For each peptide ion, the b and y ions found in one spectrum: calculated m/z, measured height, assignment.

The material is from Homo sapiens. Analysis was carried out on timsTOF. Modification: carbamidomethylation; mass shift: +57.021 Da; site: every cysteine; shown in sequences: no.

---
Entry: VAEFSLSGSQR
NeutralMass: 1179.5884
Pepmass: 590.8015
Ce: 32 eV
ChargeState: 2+
mz_values: [1081.527, 1010.490, 881.448, 734.379, 734.372, 647.347, 647.340, 534.263, 534.256, 447.231, 447.224, 303.178, 300.155]
intensity_values: [14, 20, 55, 27, 16, 26, 17, 25, 41, 100, 17, 53, 23]
ann: ["y10", "y9", "y8", "y7", "b7", "y6", "b6", "y5", "b5", "y4", "b4", "y2", "b3"]

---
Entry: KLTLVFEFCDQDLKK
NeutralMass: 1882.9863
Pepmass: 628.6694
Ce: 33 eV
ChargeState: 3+
mz_values: [1329.614, 1182.546, 1053.503, 906.435, 878.453, 831.497, 821.911, 746.404, 702.455, 665.311, 631.377, 591.777, 569.802, 555.386, 527.255, 503.319, 456.318, 388.292, 343.234, 275.208, 242.186]
intensity_values: [5, 64, 6, 80, 12, 100, 68, 36, 45, 34, 52, 49, 38, 63, 39, 39, 34, 35, 61, 52, 41]
ann: ["y10", "y9", "y8", "y7", "y14++", "b7", "y13++", "y6", "b6", "y10++", "y5", "y9++", "b9++", "b5", "y8++", "y4", "b4", "y3", "b3", "y2", "b2"]

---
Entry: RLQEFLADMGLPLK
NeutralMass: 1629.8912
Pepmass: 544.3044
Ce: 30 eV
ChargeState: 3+
mz_values: [973.510, 957.544, 844.460, 787.446, 773.423, 674.362, 658.396, 527.355, 527.294, 357.250]
intensity_values: [35, 95, 62, 71, 51, 95, 100, 87, 63, 80]
ann: ["b8", "y9", "y8", "b6", "y7", "b5", "y6", "y5", "b4", "y3"]

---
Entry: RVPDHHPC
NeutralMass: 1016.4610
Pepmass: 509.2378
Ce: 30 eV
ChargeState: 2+
mz_values: [861.367, 762.299, 742.374, 605.315, 550.219, 468.257, 413.160, 276.101, 256.177]
intensity_values: [20, 24, 65, 87, 55, 100, 33, 84, 28]
ann: ["y7", "y6", "b6", "b5", "y4", "b4", "y3", "y2", "b2"]

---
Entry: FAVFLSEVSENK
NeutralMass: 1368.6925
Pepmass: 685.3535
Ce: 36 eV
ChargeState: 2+
mz_values: [1222.631, 1151.594, 1052.526, 905.457, 893.477, 794.408, 792.373, 705.341, 576.299, 477.230, 465.250, 390.198, 318.181, 261.156]
intensity_values: [19, 10, 48, 48, 29, 12, 100, 26, 32, 42, 31, 28, 42, 15]
ann: ["y11", "y10", "y9", "y8", "b8", "b7", "y7", "y6", "y5", "y4", "b4", "y3", "b3", "y2"]

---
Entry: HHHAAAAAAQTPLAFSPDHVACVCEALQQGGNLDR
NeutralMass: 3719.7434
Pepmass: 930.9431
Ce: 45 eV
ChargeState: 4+
mz_values: [1360.627, 1327.626, 1071.554, 1067.513, 887.433, 840.424, 838.407, 767.370, 759.374, 748.381, 696.332, 631.316, 625.295, 574.294, 534.260, 483.221, 419.707, 412.184, 403.230]
intensity_values: [51, 39, 42, 48, 90, 80, 62, 29, 63, 48, 23, 34, 100, 48, 75, 58, 69, 10, 60]
ann: ["y12", "y24++", "y10", "b11", "y8", "b17++", "b9", "b8", "y7", "b15++", "b7", "y6", "b6", "y5", "b11++", "b4", "b9++", "b3", "y3"]

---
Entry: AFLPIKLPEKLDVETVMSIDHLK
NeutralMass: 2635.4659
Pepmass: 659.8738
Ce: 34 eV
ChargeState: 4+
mz_values: [1365.814, 1172.598, 1043.555, 984.030, 942.508, 897.524, 847.990, 843.439, 783.513, 750.392, 732.945, 712.399, 683.411, 625.367, 542.334, 522.281, 512.283, 422.223, 397.256, 332.197]
intensity_values: [22, 46, 18, 56, 50, 23, 51, 100, 44, 22, 89, 51, 34, 44, 51, 75, 57, 63, 99, 51]
ann: ["b12", "y10", "y9", "y17++", "y8", "b16++", "b15++", "y7", "b7", "y13++", "b13++", "y6", "b12++", "y5", "b5", "y9++", "y4", "y7++", "y3", "b3"]

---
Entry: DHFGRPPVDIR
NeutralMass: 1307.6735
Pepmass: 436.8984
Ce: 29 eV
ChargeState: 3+
mz_values: [906.458, 696.404, 613.284, 599.351, 597.331, 528.801, 511.246, 502.298, 455.267, 453.733, 403.230, 355.672, 348.706, 307.146, 300.179, 288.203, 253.093, 175.119]
intensity_values: [18, 55, 35, 27, 40, 57, 59, 11, 60, 71, 17, 31, 75, 50, 48, 86, 100, 33]
ann: ["b8", "y6", "b5", "y5", "y10++", "y9++", "b9++", "y4", "y8++", "b8++", "y3", "b6++", "y6++", "b5++", "y5++", "y2", "b2", "y1"]

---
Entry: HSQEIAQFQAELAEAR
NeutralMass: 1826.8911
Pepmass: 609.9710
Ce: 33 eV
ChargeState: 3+
mz_values: [1140.543, 1034.526, 941.448, 887.458, 794.379, 759.400, 688.362, 666.321, 595.283, 559.320, 482.199, 446.236, 444.233, 375.199, 353.157, 246.156]
intensity_values: [19, 22, 25, 14, 42, 34, 29, 33, 100, 36, 35, 25, 34, 22, 18, 29]
ann: ["b10", "y9", "b8", "y8", "b7", "y7", "y6", "b6", "b5", "y5", "b4", "y4", "y8++", "y3", "b3", "y2"]

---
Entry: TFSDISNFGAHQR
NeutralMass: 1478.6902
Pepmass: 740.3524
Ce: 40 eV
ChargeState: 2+
mz_values: [1231.581, 1177.527, 1144.549, 1029.522, 969.431, 916.438, 829.406, 715.363, 568.295, 564.266, 511.274, 451.182, 440.236, 336.155, 303.178, 249.123]
intensity_values: [45, 6, 48, 30, 48, 88, 100, 97, 55, 72, 74, 51, 64, 53, 57, 96]
ann: ["y11", "b11", "y10", "y9", "b9", "y8", "y7", "y6", "y5", "b5", "y4", "b4", "y3", "b3", "y2", "b2"]